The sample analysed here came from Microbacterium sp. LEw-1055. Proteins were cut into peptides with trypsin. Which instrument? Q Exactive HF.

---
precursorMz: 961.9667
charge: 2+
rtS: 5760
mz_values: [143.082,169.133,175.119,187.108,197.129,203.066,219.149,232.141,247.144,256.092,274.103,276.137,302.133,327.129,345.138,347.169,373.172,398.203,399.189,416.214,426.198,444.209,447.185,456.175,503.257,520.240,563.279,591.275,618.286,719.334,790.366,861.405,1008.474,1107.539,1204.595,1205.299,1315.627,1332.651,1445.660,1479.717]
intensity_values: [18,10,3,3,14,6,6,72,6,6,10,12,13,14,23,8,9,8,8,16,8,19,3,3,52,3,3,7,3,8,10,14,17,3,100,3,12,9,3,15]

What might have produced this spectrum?
AASDVFQPVFAATDGVDGR (prob. 99%)

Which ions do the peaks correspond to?
y1: 175.119
y2: 232.141
y3: 347.169
y5: 503.257
y6: 618.286
y8: 790.366
y9: 861.405
y10: 1008.474
y11: 1107.539
y13: 1332.651
y14: 1479.717
b2: 143.082
b4: 345.138
b5: 444.209
b6: 591.275
b7: 719.334
b12: 1204.595
y13-NH3: 1315.627
b4-H2O: 327.129
b5-H2O: 426.198
a5: 416.214
a6: 563.279
int PV-CO: 169.133
int PV: 197.129
int SD: 203.066
int VF-CO: 219.149
int VF: 247.144
int ASD-H2O: 256.092
int ASD: 274.103
int FQ: 276.137
int SDV: 302.133
int ASDV: 373.172

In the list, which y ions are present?
y1, y2, y3, y5, y6, y8, y9, y10, y11, y13 and y14.

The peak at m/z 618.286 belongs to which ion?
The peak at m/z 618.286 comes from y6, that is, the last 6 residues (DGVDGR), charge 1+.

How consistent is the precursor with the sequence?
Against the calculated m/z of 961.9658, the error is +1.0 ppm.

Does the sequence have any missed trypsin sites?
No site was missed.